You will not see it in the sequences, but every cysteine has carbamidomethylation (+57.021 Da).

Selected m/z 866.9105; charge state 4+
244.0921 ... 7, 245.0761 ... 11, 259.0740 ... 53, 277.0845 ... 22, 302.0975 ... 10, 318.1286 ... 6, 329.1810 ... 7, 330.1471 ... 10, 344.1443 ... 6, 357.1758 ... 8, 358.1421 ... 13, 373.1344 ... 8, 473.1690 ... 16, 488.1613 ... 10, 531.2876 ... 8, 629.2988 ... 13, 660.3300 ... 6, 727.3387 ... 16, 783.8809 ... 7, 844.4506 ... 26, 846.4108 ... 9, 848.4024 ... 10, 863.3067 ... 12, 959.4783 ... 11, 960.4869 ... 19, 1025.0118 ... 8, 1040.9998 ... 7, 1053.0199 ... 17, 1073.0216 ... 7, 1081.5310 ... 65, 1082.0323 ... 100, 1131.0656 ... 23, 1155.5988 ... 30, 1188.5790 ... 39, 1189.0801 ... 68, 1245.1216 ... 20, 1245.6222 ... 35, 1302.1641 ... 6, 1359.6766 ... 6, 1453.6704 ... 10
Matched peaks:
  531.2876 y4
  660.3300 y5 +E
  844.4506 y7 +AL
  959.4783 y8 +D
  1155.5988 y10 +PV
  1053.0199 y19 2+
  1081.5310 y20 2+ +G
  1131.0656 y21 2+ +V
  1188.5790 y22 2+ +D
  1245.1216 y23 2+ +I
  277.0845 b2 +EM[Oxidation]
  863.3067 b8
  1073.0216 y20-NH3 2+
  259.0740 b2-H2O
  358.1421 b3-H2O
  473.1690 b4-H2O
  244.0921 internal-GAD
  245.0761 internal-DE
  302.0975 internal-DEG
  318.1286 internal-EST
  344.1443 internal-VDE
  357.1758 internal-EIN
  373.1344 internal-DEGA
  1082.0323 y20 2+ 13C
  1189.0801 y22 2+ 13C
  1245.6222 y23 2+ 13C
Sequence: EM[Oxidation]VDEGADIIDVGGESTRPGHQPVDALEEINR (confidence 0.90)
Modifications: oxidation on M2 | Formula: C143H230N42O56S | Precursor mass error: -0.9 ppm | Bonds covered: 12 of 31 | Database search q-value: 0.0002 | Source protein: Dihydropteroate synthase (Cthe_2581, A3DIK2) | Protein's organism: Acetivibrio thermocellus | Order not shown by the fragments: E1-M2, V3-D8, G14-Q22, P23-V24, A26-L27, E29-R32

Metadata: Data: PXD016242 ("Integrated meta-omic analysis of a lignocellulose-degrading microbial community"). Protease for the digest: trypsin. Run on Q Exactive, fragmented with HCD.